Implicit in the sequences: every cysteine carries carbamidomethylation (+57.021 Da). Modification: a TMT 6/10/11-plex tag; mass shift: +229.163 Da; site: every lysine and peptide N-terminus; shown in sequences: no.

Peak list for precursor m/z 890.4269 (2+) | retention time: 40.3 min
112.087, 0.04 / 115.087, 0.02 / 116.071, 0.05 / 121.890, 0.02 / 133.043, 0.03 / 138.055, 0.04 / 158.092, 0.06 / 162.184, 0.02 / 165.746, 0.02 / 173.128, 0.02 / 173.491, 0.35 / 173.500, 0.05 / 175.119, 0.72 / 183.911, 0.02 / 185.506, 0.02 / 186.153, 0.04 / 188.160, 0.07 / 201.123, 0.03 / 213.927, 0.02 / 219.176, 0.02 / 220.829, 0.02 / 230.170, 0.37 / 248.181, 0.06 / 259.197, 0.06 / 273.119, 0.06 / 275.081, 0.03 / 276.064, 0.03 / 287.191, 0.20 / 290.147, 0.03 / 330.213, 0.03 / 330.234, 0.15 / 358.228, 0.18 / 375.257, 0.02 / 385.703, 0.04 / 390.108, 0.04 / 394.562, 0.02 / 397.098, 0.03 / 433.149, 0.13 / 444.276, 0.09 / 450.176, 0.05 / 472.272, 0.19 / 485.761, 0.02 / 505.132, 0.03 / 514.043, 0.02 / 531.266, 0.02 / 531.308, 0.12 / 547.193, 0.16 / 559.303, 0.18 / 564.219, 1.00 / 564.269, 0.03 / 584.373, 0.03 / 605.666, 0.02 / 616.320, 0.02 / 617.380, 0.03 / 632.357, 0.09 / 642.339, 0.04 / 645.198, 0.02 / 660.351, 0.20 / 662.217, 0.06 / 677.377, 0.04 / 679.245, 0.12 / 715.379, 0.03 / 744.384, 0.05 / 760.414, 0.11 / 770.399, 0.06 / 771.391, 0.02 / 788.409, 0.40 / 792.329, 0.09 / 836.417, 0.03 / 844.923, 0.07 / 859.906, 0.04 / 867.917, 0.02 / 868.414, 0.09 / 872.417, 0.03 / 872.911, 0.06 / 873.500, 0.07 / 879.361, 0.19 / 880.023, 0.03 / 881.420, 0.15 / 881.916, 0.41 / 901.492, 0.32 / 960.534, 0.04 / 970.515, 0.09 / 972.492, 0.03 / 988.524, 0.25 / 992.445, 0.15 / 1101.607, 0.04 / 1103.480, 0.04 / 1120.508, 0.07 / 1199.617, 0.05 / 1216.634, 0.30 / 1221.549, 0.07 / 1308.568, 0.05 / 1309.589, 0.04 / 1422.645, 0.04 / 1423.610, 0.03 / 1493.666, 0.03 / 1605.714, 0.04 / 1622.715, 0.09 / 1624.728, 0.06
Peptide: GANSTQLSIDNCDR
How sure: 0.99
Modified residues: only the fixed ones | Monoisotopic mass: 1778.8420 Da
Ions assigned:
112.087  imm R-NH3
133.043  imm C(cam)
158.092  y1-NH3
173.128  internal-LS-CO
175.119  y1
201.123  internal-LS
230.170  tag ion
259.197  a1
273.119  y2-NH3
275.081  internal-NC
276.064  internal-CD
287.191  b1
290.147  y2
330.234  a2
358.228  b2
390.108  internal-DNC
433.149  y3-NH3
444.276  a3
450.176  y3
472.272  b3
505.132  internal-DNCD
531.308  a4
547.193  y4-NH3
559.303  b4
564.219  y4
632.357  a5
642.339  b5-H2O
660.351  b5
662.217  y5-NH3
679.245  y5
760.414  a6
770.399  b6-H2O
788.409  b6
792.329  y6
873.500  a7
879.361  y7
881.420  prec-H2O^2
881.916  prec-NH3^2
901.492  b7
960.534  a8
970.515  b8-H2O
988.524  b8
992.445  y8
1101.607  b9
1103.480  y9-NH3
1120.508  y9
1199.617  b10-NH3
1216.634  b10
1221.549  y10
1493.666  y13

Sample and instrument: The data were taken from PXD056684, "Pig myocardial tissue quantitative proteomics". Biological source: Sus scrofa domesticus. Recorded for this sample: strain: Large White; material: myocardial tissue. Proteolytic enzyme: trypsin. Fragmentation: HCD; instrument: Orbitrap Fusion.